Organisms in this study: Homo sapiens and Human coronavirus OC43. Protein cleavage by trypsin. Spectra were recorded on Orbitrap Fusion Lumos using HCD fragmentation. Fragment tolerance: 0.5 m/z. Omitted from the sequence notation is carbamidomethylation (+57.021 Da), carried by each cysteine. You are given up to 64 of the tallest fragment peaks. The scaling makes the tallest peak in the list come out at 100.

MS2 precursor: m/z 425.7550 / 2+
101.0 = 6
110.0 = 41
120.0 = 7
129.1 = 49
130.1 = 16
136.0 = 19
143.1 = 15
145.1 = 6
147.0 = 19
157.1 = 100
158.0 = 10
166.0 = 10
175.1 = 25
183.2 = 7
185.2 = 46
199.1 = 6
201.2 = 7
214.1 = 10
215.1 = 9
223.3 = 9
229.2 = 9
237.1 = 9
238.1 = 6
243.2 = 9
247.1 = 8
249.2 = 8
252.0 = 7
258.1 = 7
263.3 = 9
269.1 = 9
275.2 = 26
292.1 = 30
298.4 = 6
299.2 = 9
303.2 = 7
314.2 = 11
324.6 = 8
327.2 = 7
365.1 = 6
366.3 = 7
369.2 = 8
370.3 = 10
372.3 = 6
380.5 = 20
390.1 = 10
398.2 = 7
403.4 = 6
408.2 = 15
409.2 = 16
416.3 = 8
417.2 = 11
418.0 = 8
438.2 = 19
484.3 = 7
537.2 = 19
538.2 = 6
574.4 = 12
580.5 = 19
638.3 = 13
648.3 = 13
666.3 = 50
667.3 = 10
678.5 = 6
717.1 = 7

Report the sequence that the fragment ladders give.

At charge 2+, a precursor m/z of 425.7550 gives a neutral mass of 849.495 Da.

y ions read from the C-terminal end; the starting point is water plus a proton (19.018):
y1 147.0: +128.0 = K/Q
y2 275.2: +128.2 = K/Q
y3 438.2: +163.0 = Y
y4 537.2: +99.0 = V
y5 666.3: +129.1 = E
Taking the last y ion from MH+ leaves 184.2 = possibly A + L/I, or P + S

b series, read from the N-terminus, beginning at a proton (1.007):
b2 185.2: +184.2 = possibly A + L/I, or P + S
b3 314.2: +129.0 = E

The steps fix [gap 184.2]EVY(K/Q)(K/Q), where a mass stands for residues that they leave open.

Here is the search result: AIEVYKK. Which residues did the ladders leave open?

The gap of 184.2 is AI, calculated 184.121.
The peptide's calculated mass is 849.496 Da.

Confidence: 99%
Identified fragments:
y1-H2O: 129.1
imm. Y: 136.0
y1: 147.0
a2: 157.1
b2: 185.2
y2-NH3: 258.1
y4++: 269.1
y2: 275.2
b3: 314.2
y3: 438.2
y4: 537.2
y4 13C: 538.2
y5-H2O: 648.3
y5: 666.3
y5 13C: 667.3